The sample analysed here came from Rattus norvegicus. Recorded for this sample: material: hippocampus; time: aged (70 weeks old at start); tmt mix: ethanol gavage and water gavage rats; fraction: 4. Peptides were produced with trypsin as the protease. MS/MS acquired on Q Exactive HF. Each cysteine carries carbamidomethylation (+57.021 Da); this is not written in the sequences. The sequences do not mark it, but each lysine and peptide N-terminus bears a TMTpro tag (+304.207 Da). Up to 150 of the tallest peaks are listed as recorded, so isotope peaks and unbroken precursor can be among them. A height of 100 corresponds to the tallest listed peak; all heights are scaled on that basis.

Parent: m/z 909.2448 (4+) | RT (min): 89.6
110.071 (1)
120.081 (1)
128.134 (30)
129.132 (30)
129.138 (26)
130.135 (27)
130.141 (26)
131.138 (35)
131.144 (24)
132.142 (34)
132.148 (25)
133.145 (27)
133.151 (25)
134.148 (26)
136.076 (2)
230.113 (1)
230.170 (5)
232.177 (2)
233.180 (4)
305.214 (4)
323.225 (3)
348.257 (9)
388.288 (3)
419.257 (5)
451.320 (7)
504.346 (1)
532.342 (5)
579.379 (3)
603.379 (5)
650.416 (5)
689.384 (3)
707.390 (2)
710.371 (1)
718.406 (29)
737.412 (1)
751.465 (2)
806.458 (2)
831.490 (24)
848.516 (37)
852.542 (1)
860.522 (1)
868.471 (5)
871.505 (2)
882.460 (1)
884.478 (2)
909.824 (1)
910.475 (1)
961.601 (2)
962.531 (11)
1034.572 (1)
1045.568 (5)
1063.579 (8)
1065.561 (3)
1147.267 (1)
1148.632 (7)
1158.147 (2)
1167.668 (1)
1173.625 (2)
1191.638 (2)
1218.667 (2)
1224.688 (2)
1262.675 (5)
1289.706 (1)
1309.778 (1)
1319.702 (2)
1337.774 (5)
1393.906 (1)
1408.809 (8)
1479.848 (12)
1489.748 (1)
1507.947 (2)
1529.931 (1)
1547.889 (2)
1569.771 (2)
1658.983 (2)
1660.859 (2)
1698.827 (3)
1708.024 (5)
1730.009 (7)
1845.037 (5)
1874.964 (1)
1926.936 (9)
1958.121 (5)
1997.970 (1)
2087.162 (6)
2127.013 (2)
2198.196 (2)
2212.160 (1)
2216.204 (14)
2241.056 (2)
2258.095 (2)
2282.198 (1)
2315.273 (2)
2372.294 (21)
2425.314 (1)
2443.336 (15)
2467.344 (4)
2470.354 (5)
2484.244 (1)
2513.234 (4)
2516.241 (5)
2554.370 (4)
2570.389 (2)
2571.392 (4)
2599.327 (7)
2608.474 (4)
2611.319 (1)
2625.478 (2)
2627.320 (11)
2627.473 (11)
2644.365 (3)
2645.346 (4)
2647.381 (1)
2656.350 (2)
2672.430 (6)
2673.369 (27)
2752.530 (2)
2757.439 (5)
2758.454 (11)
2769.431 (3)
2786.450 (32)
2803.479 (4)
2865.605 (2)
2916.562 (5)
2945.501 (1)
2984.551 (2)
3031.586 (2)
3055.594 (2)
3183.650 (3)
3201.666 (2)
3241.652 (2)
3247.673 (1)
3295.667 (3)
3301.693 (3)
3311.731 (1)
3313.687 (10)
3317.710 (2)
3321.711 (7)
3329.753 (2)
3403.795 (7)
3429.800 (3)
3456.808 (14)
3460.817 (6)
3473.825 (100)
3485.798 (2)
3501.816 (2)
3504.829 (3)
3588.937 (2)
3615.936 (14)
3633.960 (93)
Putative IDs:
  NIADLMTQAGVEELDAENKIPTAQK with a sodium ion in place of a proton (+21.982 Da) (unlocalised) | 90%
From protein: Heat shock factor-binding protein 1 (Hsbp1, Q8K3X8)
Residues: 51-75
Protein's organism: Rattus norvegicus
Precursor neutral mass: 3632.950 Da
Ions assigned:
reporter 128.134
reporter 129.132
reporter 129.138
reporter 130.135
reporter 130.141
reporter 131.138
reporter 131.144
reporter 132.142
reporter 132.148
reporter 133.145
reporter 133.151
reporter 134.148
int(TQ) 230.113
tag ion 305.214
b1 419.257
y1 451.320
a2 504.346
b2 532.342
y2 579.379
b3 603.379
y3 650.416
b4 718.406
y4 751.465
b5 831.490
y5 848.516
y6 961.601
b6 962.531
b7-H2O 1045.568
b7 1063.579
y15(2+) 1158.147
b8-H2O 1173.625
b8 1191.638
b9 1262.675
b10 1319.702
y7 1393.906
y8 1507.947
y10 1708.024
y11 1845.037
b15 1926.936
y12 1958.121
b16 1997.970
y13 2087.162
b17 2127.013
y14-H2O 2198.196
y14 2216.204
b18 2241.056
y15 2315.273
y16 2372.294
y17-H2O 2425.314
y17 2443.336
y18-NH3 2554.370
b19-NH3 2656.350
y19 2672.430
b19 2673.369
a20 2758.454
b20-NH3 2769.431
b20 2786.450
y20 2803.479
y21 2916.562
b22 2984.551
y22 3031.586
b23 3055.594
b24 3183.650
p 3633.960